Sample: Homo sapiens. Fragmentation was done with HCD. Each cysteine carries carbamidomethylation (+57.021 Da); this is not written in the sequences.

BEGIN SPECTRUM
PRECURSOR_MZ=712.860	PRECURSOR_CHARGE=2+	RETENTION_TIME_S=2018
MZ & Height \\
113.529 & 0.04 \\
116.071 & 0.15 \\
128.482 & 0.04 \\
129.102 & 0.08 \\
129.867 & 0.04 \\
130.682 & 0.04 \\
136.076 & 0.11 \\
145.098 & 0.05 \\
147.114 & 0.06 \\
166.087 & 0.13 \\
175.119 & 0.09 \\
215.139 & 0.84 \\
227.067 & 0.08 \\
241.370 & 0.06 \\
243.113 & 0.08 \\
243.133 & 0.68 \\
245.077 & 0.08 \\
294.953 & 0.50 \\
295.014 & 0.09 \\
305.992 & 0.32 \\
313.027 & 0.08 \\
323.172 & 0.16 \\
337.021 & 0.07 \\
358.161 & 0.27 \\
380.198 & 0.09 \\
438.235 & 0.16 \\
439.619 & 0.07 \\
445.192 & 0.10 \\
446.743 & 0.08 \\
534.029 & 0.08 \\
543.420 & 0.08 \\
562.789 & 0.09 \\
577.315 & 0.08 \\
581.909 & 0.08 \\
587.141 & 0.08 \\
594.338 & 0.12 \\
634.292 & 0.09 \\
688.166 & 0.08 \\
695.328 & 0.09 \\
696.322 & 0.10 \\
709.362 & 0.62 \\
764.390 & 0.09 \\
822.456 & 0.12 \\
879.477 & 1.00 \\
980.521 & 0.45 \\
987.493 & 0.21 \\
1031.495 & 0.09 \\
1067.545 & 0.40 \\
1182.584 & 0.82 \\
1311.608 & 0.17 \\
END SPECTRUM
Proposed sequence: IEDSTGLN(+0.98)RPGPAP (secure, 99%)
Species: Homo sapiens
Stretches of unproven order: P10-A13
Fragment ions:
| m/z | ion |
|---|---|
| 879.477 | y9 |
| 215.139 | a2 |
| 1182.584 | y12 |
| 243.133 | b2 |
| 709.362 | y7 |
| 980.521 | y10 |
| 1067.545 | y11 |
| 358.161 | b3 |
| 987.493 | b9 |
| 1311.608 | y13 |
| 438.235 | y5 |
| 323.172 | y4-H2O |
| 116.071 | y1 |
| 822.456 | y8 |
| 594.338 | y6 |
| 445.192 | b4 |
| 245.077 | internal ED |
| 577.315 | y6-NH3 |
| 227.067 | internal ED-H2O |